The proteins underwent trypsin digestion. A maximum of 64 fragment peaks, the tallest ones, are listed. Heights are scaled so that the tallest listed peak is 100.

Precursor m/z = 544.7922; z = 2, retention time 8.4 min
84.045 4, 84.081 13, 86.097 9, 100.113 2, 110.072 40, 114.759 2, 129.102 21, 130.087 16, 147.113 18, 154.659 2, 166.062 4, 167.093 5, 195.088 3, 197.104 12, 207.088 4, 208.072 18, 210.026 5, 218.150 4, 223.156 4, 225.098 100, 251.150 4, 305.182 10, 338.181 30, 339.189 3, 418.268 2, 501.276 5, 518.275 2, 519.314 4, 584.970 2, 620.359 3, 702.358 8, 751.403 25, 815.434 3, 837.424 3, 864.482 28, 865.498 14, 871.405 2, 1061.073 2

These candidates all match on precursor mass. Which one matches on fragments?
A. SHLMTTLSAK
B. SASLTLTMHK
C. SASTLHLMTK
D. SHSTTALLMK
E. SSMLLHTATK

Option A: SHLMTTLSAK.

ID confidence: 99%
Fragment matches: y1 at 147.113 | y2 at 218.150 | y3 at 305.182 | y4 at 418.268 | y5 at 519.314 | y6 at 620.359 | y7 at 751.403 | y8 at 864.482 | y9^2 at 501.276 | b2 at 225.098 | b3 at 338.181 | y1-18 at 129.102 | y1-17 at 130.087 | b2-18 at 207.088 | a2 at 197.104 | int. HL-28 at 223.156 | int. HL at 251.150 | imm. K-17 at 84.081 | imm. L/I at 86.097 | imm. H at 110.072